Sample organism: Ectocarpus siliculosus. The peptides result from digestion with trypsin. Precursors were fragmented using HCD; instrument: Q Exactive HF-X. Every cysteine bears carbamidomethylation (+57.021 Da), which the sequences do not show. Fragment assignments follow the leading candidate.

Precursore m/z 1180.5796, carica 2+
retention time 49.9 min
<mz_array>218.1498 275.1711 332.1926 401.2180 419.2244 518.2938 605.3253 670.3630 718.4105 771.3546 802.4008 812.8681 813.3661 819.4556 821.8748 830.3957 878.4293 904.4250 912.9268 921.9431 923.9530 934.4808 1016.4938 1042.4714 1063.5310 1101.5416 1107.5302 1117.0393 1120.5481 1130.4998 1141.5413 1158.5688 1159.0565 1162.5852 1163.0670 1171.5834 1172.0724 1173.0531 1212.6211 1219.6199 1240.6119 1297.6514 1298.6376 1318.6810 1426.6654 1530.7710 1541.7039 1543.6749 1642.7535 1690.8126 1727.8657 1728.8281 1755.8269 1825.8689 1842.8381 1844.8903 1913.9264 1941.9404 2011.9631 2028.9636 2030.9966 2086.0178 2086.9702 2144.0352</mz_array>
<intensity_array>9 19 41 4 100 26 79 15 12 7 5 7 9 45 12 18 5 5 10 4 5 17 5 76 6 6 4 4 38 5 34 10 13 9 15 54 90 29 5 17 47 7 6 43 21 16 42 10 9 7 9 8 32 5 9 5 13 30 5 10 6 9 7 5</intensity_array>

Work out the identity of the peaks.
218.1498 y2 +AK; 275.1711 y3 +G; 332.1926 y4 +G; 419.2244 y5 +S; 518.2938 y6 +V; 605.3253 y7 +S; 718.4105 y8 +I; 819.4556 y9 +T; 934.4808 y10 +D; 1063.5310 y11 +E; 1120.5481 y12 +G; 1219.6199 y13 +V; 1318.6810 y14 +V; 1530.7710 y16 +PD; 1690.8126 y17 +C; 923.9530 y18(2+) +R; 1016.4938 y20(2+) +AN; 1101.5416 y22(2+) +GL; 670.3630 b7; 830.3957 b8 +C; 1042.4714 b10 +PD; 1141.5413 b11 +V; 1240.6119 b12 +V; 1297.6514 b13 +G; 1426.6654 b14 +E; 1541.7039 b15 +D; 771.3546 b15(2+); 1642.7535 b16 +T; 821.8748 b16(2+); 1755.8269 b17 +I; 878.4293 b17(2+); 921.9431 b18(2+) +S; 1941.9404 b19 +V; 2028.9636 b20 +S; 2086.0178 b21 +G; 1107.5302 b23(2+) +GA; 401.2180 y5-H2O; 813.3661 b8-NH3; 812.8681 b16-H2O(2+); 912.9268 b18-H2O(2+); 2011.9631 b20-NH3; 802.4008 a8; 1212.6211 a12; 1171.5834 p-H2O(2+); 1172.0724 p-NH3(2+)

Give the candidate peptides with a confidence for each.
GTGLANRCPDVVGEDTISVSGGAK 0.99

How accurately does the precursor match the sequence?
The calculated m/z comes out at 1180.5792, for an error of +0.4 ppm.

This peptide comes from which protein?
Manganese stabilising protein (PsbO, D8LG03), residues 93 to 116.

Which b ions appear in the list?
b7, b8, b10, b11, b12, b13, b14, b15, b16, b17, b18, b19, b20, b21 and b23.